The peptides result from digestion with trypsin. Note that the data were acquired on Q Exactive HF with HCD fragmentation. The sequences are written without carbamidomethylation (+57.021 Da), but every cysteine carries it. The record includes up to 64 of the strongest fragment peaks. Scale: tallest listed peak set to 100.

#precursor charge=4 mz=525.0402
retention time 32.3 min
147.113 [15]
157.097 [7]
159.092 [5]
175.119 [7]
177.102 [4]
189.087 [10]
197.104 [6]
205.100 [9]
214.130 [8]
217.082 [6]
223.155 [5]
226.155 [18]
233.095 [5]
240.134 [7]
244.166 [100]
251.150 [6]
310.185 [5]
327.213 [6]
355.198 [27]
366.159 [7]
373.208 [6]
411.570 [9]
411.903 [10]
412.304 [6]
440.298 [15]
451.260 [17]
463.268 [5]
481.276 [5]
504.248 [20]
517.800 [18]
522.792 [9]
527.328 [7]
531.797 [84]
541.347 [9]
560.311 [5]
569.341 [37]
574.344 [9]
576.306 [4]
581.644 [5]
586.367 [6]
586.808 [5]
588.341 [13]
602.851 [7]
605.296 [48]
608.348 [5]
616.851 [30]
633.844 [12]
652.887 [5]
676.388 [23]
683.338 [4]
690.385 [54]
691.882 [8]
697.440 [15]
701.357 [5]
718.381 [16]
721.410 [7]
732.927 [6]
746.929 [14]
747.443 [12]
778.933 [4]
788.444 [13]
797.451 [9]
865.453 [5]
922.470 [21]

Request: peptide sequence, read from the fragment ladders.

The 4+ precursor ion, m/z 525.0402, has neutral mass 2096.132 Da.

Take water plus a proton (19.018) as the start and read the y series from the C-terminus:
y1 147.113: +128.095 = K
y2 244.166: +97.053 = P
y3 373.208: +129.042 = E
y4 504.248: +131.040 = M
y5 605.296: +101.048 = T
y6 718.381: +113.085 = L/I
y7 865.453: +147.072 = F
y8 922.470: +57.017 = G
Intact peptide (MH+) less the final y ion: 1174.67 = a stretch that the mass alone does not identify

Beginning at a proton (1.007), read the b ions from the N-terminus:
b2 214.130: +213.123 = perhaps G + R, or N + V (order unknown)
b3 327.213: +113.083 = L/I
b4 440.298: +113.085 = L/I
b5 569.341: +129.043 = E
b6 697.440: +128.099 = K

Joining the ladders at b 697.440 and y 922.470: 478.24 = a stretch that the mass alone does not identify

Result: {213.123}LLEK{478.24}GFLTMEPK, incomplete where a mass is shown. L is written for L/I.

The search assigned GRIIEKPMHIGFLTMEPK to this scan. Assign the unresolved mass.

GR weighs 213.123, for the gap of 213.123.
PMHI weighs 478.236, for the gap of 478.24.
Total: 2096.127 Da calculated, 2096.132 Da from the precursor.

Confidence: very strong
Fragment ions:
147.113  y1
197.104  b2-17
205.100  int. TM-28
214.130  b2
223.155  int. HI-28
226.155  y2-18
233.095  int. TM
244.166  y2
251.150  int. HI
310.185  b3-17
327.213  b3
355.198  y3-18
366.159  int. PMH
373.208  y3
411.570  b11^3+
411.903  b11^3+ iso1
412.304  a4
440.298  b4
463.268  b8^2+
504.248  y4
522.792  b9-18^2+
531.797  b9^2+
541.347  a5
569.341  b5
586.808  y10^2+
588.341  b10^2+
605.296  y5
616.851  b11^2+
683.338  int. PMHIGF
690.385  b12^2+
697.440  b6
701.357  y6-17
718.381  y6
746.929  b13^2+
788.444  b14-18^2+
797.451  b14^2+
865.453  y7
922.470  y8